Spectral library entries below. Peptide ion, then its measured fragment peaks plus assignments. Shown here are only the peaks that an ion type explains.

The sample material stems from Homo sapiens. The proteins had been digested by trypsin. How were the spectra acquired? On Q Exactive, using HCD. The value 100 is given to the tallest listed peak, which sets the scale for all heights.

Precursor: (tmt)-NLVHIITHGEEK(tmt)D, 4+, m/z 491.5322
102.056 12 immonium E
110.072 100 immonium H
195.088 5 int(HG)
211.119 2 int(TH-CO)
223.156 9 int(HI-CO)
230.171 36 whole tag
239.114 2 int(TH)
251.150 6 int(HI)
344.214 23 b1
347.217 17 b4++
403.761 7 b5++
429.303 14 a2
457.298 38 b2
472.240 9 y6++
501.814 6 b7-H2O++
522.760 4 y7++
528.371 4 a3
556.367 35 b3
602.333 2 y3-H2O
620.346 12 y3
693.429 10 b4
749.382 5 y4
788.397 2 y5-H2O
806.403 20 y5
943.461 4 y6
1044.497 2 y7
Estimated probability: 99%

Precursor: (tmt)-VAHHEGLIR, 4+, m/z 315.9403
102.055 9 immonium E
110.072 100 immonium H
112.087 3 immonium R-NH3
158.093 7 y1-NH3
175.119 34 y1
187.072 1 int(EG)
209.103 1 int(AH)
230.170 24 whole tag
239.114 1 int(HE-CO)
247.130 1 int(HH-CO)
249.099 1 int(HE-H2O)
267.109 2 int(HE)
269.172 1 b3++
271.177 6 y2-NH3
275.125 3 int(HH)
287.491 1 b6+++
288.203 30 y2
301.244 12 a1
306.120 8 int(HEG-H2O)
324.131 2 int(HEG)
329.239 19 b1
337.700 5 b4++
372.281 3 a2
400.276 28 b2
402.222 2 b5++
430.734 3 b6++
458.309 4 y4
509.340 13 a3
537.335 34 b3
587.353 2 y5
724.410 2 y6
Estimated probability: 99%